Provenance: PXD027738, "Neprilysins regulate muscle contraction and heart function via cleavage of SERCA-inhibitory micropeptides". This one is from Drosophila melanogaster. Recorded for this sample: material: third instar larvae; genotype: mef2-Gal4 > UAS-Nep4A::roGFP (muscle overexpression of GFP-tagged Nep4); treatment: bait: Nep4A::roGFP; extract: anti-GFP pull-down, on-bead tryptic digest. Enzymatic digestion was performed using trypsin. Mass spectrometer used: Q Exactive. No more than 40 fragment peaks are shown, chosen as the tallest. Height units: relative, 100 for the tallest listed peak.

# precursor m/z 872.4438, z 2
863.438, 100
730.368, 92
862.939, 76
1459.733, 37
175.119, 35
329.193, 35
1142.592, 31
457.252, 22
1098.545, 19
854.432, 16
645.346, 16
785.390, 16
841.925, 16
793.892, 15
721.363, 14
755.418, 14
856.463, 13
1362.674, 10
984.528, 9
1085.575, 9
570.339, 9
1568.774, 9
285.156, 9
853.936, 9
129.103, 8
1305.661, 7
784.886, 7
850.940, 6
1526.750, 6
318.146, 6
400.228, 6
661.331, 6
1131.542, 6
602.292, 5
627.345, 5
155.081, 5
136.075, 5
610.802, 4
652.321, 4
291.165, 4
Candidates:
1. VGQPGYGTQTGQIGAPGR (99%)
Share of listed intensity explained: 69%; Protein: Pericardine (prc, Q9U617); Organism: Drosophila melanogaster; Measured neutral mass: 1742.873 Da; Order not shown by the fragments: V1-Q3, G11-Q12, P16-G17
What each peak is: 863.438 is p-H2O 2+; 730.368 is y15 2+; 1459.733 is y15; 175.119 is y1; 329.193 is y3; 1142.592 is y12; 457.252 is y5; 785.390 is y16-H2O 2+; 721.363 is y15-H2O 2+; 755.418 is y8; 856.463 is y9; 1362.674 is y14; 984.528 is y10; 1085.575 is y11; 570.339 is y6; 285.156 is b3; 129.103 is a2; 1305.661 is y13; 318.146 is internal-PGY; 400.228 is y4; 602.292 is b6; 155.081 is internal-PG; 136.075 is immonium Y